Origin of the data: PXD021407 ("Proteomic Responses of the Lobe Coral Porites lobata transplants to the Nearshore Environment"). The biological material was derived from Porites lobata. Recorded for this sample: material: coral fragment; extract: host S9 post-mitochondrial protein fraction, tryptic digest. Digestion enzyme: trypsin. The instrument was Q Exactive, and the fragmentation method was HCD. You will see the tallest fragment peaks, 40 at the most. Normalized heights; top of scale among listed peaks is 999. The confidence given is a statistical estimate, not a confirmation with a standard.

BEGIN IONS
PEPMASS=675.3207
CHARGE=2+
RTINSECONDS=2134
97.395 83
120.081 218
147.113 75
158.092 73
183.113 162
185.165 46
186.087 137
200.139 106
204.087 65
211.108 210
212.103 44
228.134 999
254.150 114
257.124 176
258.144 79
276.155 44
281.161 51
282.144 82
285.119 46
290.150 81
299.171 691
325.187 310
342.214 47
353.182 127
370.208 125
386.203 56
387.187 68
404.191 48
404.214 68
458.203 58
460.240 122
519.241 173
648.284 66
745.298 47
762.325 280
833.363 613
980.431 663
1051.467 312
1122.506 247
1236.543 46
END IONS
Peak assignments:
147.113 → y1
276.155 → y2
404.214 → y3
519.241 → y4
648.284 → y5
762.325 → y6
833.363 → y7
980.431 → y8
1051.467 → y9
1122.506 → y10
1236.543 → y11
228.134 → b2
299.171 → b3
370.208 → b4
258.144 → y2-H2O
386.203 → y3-H2O
387.187 → y3-NH3
745.298 → y6-NH3
211.108 → b2-NH3
281.161 → b3-H2O
282.144 → b3-NH3
353.182 → b4-NH3
200.139 → a2
342.214 → a4
158.092 → NA-CO internal
186.087 → NA internal
257.124 → NAA internal
290.150 → AAF internal
404.191 → NAAF internal
120.081 → Imm-F
Putative IDs:
1. LNAAFANEDQEK, 0.99
Calculated monoisotopic mass: 1348.6259 Da
Share of listed intensity explained: 85%
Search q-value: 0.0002
Protein's organism: Porites lobata
Precursor neutral mass: 1348.627 Da
Order taken from the database: none